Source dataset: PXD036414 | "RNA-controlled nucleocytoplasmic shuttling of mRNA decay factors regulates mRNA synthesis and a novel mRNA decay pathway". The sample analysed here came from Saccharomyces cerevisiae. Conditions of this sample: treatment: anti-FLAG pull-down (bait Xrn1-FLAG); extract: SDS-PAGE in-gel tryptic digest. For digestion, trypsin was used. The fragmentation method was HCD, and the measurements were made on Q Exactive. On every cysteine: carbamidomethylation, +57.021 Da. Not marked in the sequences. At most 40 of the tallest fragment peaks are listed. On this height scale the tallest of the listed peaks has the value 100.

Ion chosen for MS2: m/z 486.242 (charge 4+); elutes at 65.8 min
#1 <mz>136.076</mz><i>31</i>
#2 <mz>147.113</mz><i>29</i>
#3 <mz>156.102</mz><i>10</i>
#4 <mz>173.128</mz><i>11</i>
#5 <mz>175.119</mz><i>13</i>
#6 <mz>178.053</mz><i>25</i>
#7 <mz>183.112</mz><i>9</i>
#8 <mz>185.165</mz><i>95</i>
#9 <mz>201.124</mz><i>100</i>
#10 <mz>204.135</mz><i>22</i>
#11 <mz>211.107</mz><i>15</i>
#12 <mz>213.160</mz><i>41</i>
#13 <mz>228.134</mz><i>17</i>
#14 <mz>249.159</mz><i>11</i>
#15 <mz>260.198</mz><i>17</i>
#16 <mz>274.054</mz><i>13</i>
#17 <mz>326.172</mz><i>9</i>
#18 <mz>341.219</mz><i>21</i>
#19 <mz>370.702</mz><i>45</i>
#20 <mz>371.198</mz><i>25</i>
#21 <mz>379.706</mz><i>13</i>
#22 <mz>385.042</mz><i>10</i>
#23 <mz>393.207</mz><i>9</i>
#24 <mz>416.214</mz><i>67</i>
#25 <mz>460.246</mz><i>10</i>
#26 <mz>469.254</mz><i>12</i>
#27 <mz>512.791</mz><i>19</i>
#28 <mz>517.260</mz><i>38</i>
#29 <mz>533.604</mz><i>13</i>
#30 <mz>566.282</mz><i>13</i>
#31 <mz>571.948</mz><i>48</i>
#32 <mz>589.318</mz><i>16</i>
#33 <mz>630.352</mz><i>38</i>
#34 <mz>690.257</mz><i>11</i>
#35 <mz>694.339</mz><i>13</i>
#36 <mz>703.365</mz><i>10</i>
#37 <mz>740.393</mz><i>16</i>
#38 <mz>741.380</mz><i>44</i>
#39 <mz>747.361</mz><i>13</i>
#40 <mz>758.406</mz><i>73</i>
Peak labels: y1 +K at 147.113, y8++ at 512.791, y13+++ at 533.604, y14+++ +D at 571.948, b2-H2O at 211.107, a2 at 201.124
Possible peptides:
1. DIDSDEKDLKEQHIEK | 90%
Modifications: none
Monoisotopic mass: 1940.9327 Da
Explained intensity: 21%
Backbone bonds with an ion: 4 of 15
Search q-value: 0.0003
Measured neutral mass: 1940.939 Da
Looks chimeric with: LVQITPDGK/2 at m/z 485.78, with y2 at 204.135, b2 at 213.160, b3 at 341.219, y4 at 416.214, y5 at 517.260, y7 at 758.406